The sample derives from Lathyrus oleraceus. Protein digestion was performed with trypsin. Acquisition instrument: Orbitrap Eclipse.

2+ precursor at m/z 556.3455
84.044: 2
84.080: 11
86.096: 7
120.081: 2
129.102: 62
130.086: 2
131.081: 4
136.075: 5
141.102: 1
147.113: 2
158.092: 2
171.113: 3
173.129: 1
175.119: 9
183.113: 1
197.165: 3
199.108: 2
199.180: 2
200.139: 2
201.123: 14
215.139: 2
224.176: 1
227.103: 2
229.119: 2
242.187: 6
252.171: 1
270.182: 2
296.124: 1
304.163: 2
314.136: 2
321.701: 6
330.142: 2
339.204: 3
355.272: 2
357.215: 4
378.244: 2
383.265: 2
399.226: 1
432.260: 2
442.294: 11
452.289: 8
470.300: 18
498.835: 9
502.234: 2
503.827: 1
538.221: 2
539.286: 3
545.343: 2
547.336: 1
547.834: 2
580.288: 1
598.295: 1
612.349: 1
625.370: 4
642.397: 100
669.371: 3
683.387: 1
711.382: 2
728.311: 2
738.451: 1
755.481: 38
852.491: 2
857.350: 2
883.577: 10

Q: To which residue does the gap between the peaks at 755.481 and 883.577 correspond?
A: Taking the difference yields 128.096, in agreement with lysine (K), residue mass 128.095.

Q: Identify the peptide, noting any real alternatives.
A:
* DLKLPLKER: confident

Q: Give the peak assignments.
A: 642.40: y5+, 755.48: y6+, 470.30: b4+, 201.12: a2+, 84.08: imm. K-NH3, 442.29: y7++, 883.58: y7+, 498.84: y8++, 175.12: y1+, 452.29: b4-H2O+, 86.10: imm. L/I, 321.70: y5++, 242.19: internal LK, 357.22: b3+, 625.37: y5-NH3+, 339.20: b3-H2O+, 547.83: prec-NH3++, 355.27: internal LKL, 84.04: imm. E-H2O, 229.12: b2+, 545.34: y4+, 378.24: y6++, 432.26: y3+, 304.16: y2+, 158.09: y1-NH3+, 738.45: y6-NH3+